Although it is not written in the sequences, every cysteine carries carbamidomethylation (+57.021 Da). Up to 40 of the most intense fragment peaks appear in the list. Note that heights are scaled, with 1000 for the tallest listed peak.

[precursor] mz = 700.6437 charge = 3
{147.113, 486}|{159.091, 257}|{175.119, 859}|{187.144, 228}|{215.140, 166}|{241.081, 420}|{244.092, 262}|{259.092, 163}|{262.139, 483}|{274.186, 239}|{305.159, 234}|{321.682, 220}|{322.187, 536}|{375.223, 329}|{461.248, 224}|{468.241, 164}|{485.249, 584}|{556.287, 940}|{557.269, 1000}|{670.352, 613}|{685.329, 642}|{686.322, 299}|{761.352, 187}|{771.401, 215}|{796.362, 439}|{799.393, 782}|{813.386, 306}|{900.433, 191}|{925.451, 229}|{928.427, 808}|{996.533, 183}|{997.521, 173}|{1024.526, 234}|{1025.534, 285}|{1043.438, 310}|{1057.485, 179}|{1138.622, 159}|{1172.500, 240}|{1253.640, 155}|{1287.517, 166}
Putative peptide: GIRDDIEEEDDQEAYFR
ID confidence: 0.99
Runners-up: -
Molecular formula: C88H130N24O36
Precursor error: +0.6 ppm
Backbone bonds with an ion: 12 of 16
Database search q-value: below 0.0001
Protein match: ATP-dependent RNA helicase DDX42 (DDX42, Q86XP3)
Organism: Homo sapiens
Measured neutral mass: 2098.909 Da
Residues whose order the peaks leave open: G1-D5
What each peak is: 175.119: y1, 241.081: int EE-H2O, 244.092: int DQ, 259.092: int EE, 305.159: y2-NH3, 322.187: y2, 485.249: y3, 556.287: y4, 557.269: b5, 670.352: b6, 685.329: y5, 771.401: a7, 796.362: y6-NH3, 799.393: b7, 813.386: y6, 928.427: b8, 1043.438: y8, 1057.485: b9, 1172.500: b10, 1287.517: b11

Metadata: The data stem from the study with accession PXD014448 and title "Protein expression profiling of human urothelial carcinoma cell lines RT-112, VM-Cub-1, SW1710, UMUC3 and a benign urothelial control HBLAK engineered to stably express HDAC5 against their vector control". Organism(s): Homo sapiens. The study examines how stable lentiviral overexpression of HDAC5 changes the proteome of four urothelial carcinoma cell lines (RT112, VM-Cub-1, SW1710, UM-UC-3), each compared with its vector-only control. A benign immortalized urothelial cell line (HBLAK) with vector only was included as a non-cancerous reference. The sample: strain: UM-UC-3; material: cultured cells; genotype: empty vector control; health: urothelial carcinoma; medium: DMEM GlutaMAX with 10% fetal calf serum. Digestion was done with trypsin. Instrument = Q Exactive; fragmentation = HCD.